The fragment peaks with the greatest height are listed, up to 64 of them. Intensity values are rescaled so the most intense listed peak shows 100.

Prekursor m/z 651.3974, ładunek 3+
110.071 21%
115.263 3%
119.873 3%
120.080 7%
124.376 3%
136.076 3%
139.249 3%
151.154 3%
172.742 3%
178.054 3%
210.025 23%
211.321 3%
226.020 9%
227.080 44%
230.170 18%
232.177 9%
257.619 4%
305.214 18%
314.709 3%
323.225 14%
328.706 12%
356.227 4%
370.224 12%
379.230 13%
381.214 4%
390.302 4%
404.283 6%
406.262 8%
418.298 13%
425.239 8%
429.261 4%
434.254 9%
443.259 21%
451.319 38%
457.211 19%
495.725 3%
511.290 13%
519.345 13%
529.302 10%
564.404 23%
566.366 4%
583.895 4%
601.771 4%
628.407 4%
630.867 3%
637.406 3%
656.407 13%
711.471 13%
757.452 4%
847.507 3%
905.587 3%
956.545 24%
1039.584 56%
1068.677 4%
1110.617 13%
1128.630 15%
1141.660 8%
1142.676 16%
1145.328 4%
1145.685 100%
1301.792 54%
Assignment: (tmtpro)-TLHTQATALFIK(tmtpro)
How sure: firm, 99%
Modifications: a TMTpro tag on the N-terminus and a TMTpro tag on K12 | Elemental formula: C78[13C]14H152N18[15N]4O23 | Calculated mass: 1951.1752 Da | Precursor mass error: -2.5 ppm | Share of listed intensity explained: 44% | Backbone bonds with an ion: 11 of 11 | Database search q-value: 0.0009 | Taxon: Rattus norvegicus | Residues whose order the peaks leave open: none
Fragment ions:
1039.584,b7-H2O
451.319,y1
956.545,b6
564.404,y2
110.071,H immonium
443.259,b5++
305.214,cleaved tag
1128.630,b8
519.345,b2
711.471,y3
1110.617,b8-H2O
379.230,b4++
656.407,b3
328.706,b3++
370.224,b4-H2O++
529.302,b7++
434.254,b5-H2O++
406.262,b1
120.080,F immonium
628.407,a3
757.452,b4

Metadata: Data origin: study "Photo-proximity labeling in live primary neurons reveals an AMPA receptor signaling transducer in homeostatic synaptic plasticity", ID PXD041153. The material is from Rattus norvegicus. Sample conditions: material: primary neurons. Peptides were produced with trypsin as the protease. MS/MS acquired on Orbitrap Exploris 480. Multiply charged fragments may be listed at their singly charged m/z, since the data were charge-deconvoluted.